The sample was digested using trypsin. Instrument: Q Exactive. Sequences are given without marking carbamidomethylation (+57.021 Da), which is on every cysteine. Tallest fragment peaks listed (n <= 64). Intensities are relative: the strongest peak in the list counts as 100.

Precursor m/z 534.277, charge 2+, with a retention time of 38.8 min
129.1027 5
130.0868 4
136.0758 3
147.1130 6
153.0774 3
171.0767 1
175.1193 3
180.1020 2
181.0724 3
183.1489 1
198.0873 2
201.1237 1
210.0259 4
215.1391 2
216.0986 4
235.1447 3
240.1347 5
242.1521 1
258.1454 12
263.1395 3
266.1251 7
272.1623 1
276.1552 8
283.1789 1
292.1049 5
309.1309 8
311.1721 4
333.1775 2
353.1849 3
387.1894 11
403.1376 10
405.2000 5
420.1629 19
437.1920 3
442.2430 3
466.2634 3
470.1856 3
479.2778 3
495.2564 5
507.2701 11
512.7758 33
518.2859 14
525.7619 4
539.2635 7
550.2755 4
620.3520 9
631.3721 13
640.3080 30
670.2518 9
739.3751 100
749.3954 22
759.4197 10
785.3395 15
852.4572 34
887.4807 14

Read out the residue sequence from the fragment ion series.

At charge 2+, a precursor m/z of 534.277 gives a neutral mass of 1066.539 Da.

y ions in order from the C-terminus, measured from water plus a proton (19.018):
y1 147.1130: +128.0952 = K
y2 276.1552: +129.0422 = E
y3 405.2000: +129.0448 = E
y4 518.2859: +113.0859 = L/I
y5 631.3721: +113.0862 = L/I
y6 759.4197: +128.0476 = Q
y7 887.4807: +128.0610 = Q
Final y -> MH+: 180.07 = H with the terminal +43.01

Reading from the N-terminal end, the b series starts at a proton (1.007):
b1 181.0724: +180.0651 = H with the terminal +43.01
b2 309.1309: +128.0585 = Q
b3 437.1920: +128.0611 = Q
b4 550.2755: +113.0835 = L/I

The matched peptide reads [+43.0058]-HQQLLEEK and has a calculated mass of 1066.541 Da. The masses do not tell L from I, so that choice is not read from the ladders.

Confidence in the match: 90%
What each peak is: [(129.10, "y1-H2O+"), (130.09, "y1-NH3+"), (147.11, "y1+"), (153.08, "a1+"), (181.07, "b1+"), (258.15, "y2-H2O+"), (276.16, "y2+"), (292.10, "b2-NH3+"), (309.13, "b2+"), (387.19, "y3-H2O+"), (405.20, "y3+"), (420.16, "b3-NH3+"), (437.19, "b3+"), (518.29, "y4+"), (525.76, "p-NH3++"), (550.28, "b4+"), (631.37, "y5+"), (759.42, "y6+"), (887.48, "y7+")]